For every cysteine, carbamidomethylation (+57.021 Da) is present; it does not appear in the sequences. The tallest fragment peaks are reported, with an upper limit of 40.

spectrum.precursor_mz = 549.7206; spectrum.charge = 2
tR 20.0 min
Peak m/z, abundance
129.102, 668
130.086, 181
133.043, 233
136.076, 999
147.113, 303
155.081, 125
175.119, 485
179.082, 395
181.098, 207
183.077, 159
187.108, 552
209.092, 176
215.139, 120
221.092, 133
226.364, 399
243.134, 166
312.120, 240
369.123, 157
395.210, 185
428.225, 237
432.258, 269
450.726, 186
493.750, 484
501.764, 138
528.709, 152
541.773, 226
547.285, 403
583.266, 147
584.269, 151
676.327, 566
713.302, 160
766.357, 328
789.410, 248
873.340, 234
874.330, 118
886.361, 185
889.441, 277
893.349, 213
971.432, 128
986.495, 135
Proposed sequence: EPCENYMR, strong, 90%
Elemental formula: C44H67N13O16S2 | Precursor error: -0.3 ppm | Backbone bonds with an ion: 2 of 7 | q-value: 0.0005
Assigned peaks: 133.043 is C(cam) immonium | 136.076 is Y immonium | 175.119 is y1 | 209.092 is b2-H2O | 369.123 is b3-H2O | 583.266 is y4

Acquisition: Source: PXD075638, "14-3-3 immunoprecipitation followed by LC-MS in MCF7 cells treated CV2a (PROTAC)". Organism(s): Homo sapiens. Recorded for this sample: strain: MCF7; material: cells; extract: pan-14-3-3 immunoprecipitation. Digestion: trypsin. Instrument: Orbitrap Exploris 480; fragmentation: HCD.